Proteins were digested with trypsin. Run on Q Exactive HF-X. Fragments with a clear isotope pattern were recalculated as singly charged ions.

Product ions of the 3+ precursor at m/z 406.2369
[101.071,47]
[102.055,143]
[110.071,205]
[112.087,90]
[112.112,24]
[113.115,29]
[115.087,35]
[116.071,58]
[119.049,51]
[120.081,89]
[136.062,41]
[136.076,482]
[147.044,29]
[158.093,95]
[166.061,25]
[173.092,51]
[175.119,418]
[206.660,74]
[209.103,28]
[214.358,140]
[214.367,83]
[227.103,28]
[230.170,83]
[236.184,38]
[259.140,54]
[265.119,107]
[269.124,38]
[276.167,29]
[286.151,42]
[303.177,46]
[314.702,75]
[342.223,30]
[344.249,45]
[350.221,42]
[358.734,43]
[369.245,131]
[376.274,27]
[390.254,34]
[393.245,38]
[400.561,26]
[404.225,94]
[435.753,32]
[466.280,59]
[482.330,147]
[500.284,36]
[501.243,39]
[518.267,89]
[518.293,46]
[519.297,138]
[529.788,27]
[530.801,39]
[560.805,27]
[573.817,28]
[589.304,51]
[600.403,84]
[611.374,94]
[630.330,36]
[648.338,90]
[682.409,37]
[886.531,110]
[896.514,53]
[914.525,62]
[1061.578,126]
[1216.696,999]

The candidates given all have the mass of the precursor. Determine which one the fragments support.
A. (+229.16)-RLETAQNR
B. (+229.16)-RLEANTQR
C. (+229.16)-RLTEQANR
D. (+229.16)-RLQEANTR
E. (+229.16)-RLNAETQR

Best fit: B
Matched b and y fragment ions: 3 for A, 8 for B, 2 for C, 2 for D and 4 for E.

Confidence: very strong
Ion assignments:
y1 175.119
y2 303.177
y3 404.225
y4 518.267
y5 589.304
b3 2+ 314.702
b4 2+ 350.221
b6 914.525
y1-NH3 158.093
y2-NH3 286.151
y4-NH3 501.243
b2-NH3 482.330
b3-NH3 611.374
b4-NH3 682.409
b6-H2O 896.514
a3 600.403
a6 886.531
prec-NH3 3+ 400.561
prec 1216.696
immonium Q 101.071
immonium E 102.055
immonium R-NH3 112.087
whole tag 230.170